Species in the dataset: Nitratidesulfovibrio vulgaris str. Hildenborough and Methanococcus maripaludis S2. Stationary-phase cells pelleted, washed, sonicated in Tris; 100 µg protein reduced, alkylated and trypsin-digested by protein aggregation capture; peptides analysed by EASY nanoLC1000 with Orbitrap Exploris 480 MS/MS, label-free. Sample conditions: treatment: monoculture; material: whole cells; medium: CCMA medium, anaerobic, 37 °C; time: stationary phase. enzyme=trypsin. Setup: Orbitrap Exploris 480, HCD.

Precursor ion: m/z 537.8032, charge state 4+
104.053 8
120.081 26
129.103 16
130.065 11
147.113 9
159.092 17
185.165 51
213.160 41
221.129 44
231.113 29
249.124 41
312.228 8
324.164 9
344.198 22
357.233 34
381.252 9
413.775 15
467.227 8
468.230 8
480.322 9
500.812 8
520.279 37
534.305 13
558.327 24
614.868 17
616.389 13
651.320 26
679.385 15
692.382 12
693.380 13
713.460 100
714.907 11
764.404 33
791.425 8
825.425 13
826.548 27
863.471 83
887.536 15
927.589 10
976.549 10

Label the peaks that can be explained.
| m/z | ion |
|---|---|
| 147.113 | y1 |
| 887.536 | y8 |
| 500.812 | y9 2+ |
| 558.327 | y10 2+ |
| 614.868 | y11 2+ |
| 679.385 | y12 2+ |
| 714.907 | y13 2+ |
| 324.164 | b3 |
| 534.305 | b5 |
| 791.425 | b7 |
| 129.103 | y1-H2O |
| 159.092 | W immonium |

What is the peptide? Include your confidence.
1. VSHPIWAEIDLSAIKNNIK 0.99

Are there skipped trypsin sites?
Yes; the enzyme missed 1, after K15.

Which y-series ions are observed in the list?
y1, y8, y9, y10, y11, y12 and y13.

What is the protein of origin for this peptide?
Alanine racemase (alr, Q6LX41, Methanococcus maripaludis), residues 2 to 20.